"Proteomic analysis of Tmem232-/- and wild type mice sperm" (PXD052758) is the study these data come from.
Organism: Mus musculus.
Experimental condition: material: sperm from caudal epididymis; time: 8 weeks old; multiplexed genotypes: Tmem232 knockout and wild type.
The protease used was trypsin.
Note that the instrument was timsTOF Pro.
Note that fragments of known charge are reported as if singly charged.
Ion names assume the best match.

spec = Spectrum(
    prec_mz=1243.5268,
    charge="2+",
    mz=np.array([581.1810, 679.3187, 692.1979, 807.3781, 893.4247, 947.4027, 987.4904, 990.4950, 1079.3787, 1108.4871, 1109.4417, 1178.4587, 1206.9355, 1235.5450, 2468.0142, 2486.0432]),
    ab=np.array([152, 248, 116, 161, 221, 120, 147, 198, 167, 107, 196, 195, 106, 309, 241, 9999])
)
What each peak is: y6 679.3187; y7 807.3781; b10 1079.3787; b11 1178.4587
Candidates, best first:
* SAGQAEC[Carbamidomethyl]SC[Carbamidomethyl]QVTVDDAQTSENTK, probability 60%
* other, probability 40%